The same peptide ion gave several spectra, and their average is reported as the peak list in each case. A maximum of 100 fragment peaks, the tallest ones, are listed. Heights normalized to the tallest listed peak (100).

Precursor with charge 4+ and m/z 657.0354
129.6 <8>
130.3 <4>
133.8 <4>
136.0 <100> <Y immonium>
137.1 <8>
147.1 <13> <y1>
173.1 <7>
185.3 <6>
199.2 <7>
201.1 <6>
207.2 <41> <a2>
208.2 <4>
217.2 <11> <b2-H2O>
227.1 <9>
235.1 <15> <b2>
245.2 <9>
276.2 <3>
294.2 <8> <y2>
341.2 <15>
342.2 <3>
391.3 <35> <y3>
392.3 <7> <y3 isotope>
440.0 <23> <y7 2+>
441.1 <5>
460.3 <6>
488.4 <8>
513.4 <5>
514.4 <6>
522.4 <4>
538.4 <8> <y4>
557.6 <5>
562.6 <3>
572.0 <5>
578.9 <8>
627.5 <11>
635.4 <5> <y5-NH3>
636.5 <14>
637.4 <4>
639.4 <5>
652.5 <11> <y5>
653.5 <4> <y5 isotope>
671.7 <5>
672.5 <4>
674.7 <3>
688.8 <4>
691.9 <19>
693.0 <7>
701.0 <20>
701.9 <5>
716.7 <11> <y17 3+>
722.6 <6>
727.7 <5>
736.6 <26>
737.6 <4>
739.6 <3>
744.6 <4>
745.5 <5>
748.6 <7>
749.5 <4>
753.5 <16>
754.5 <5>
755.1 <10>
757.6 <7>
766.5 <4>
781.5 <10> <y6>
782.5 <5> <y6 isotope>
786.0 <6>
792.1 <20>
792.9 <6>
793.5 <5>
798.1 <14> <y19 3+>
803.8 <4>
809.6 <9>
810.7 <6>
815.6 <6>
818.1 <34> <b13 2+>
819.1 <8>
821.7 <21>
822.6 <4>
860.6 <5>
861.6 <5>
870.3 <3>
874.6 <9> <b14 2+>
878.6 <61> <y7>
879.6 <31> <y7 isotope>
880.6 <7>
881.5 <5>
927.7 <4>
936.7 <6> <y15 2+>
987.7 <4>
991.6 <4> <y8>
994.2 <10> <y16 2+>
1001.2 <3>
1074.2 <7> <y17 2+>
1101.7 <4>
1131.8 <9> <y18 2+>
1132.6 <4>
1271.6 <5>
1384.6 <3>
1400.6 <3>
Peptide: YAEDC(+57.02)DDHDRVEEIPENFPFK (confidence 0.99)
Mods: carbamidomethylation on C5
Molecular formula: C114H161N29O41S
Theoretical neutral mass: 2624.1125 Da
Backbone bonds with an ion: 13 of 20
Residues whose order the peaks leave open: Y1-A2, D7-E13

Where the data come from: Material from Zea mays was analysed. Ion dissociation was performed by HCD. Expect fragment mass errors of up to 0.5 m/z.